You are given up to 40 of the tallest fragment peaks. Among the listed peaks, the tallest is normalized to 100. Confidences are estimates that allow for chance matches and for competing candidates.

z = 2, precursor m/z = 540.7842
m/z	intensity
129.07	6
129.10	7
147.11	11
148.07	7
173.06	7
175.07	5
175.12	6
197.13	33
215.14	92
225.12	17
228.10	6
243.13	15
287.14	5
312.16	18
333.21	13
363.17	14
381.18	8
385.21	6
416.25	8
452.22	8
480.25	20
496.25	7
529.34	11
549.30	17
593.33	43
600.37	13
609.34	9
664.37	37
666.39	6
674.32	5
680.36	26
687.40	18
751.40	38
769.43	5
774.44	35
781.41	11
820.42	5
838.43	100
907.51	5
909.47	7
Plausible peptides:
  ELSSALM(+15.99)SVK (confidence 99%)
PTMs: oxidation on M7
Formula: C45H81N11O17S
Precursor error: +0.5 ppm
Explained intensity: 71%
Cleavages seen: 7 of 9
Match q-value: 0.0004
Measured neutral mass: 1079.554 Da
Peaks accounted for:
- 129.10: y1-18
- 147.11: y1
- 175.07: int. SS
- 215.14: a2
- 225.12: b2-18
- 243.13: b2
- 312.16: b3-18
- 333.21: y3
- 416.25: y4-64
- 480.25: y4
- 529.34: y5-64
- 593.33: y5
- 600.37: y6-64
- 664.37: y6
- 687.40: y7-64
- 751.40: y7
- 774.44: y8-64
- 820.42: y8-18
- 838.43: y8

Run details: Organism: Caenorhabditis elegans. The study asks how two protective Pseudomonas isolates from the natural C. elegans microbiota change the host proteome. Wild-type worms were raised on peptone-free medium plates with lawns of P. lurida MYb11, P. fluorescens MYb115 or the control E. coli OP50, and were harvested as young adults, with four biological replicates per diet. Experimental condition: material: whole body; genotype: wild type; treatment: Escherichia coli OP50 (control); time: 12 h post L4 (young adult); medium: peptone-free medium plates. Proteolytic enzyme: trypsin. The measurements used Orbitrap Fusion Lumos as the mass spectrometer and HCD for fragmentation.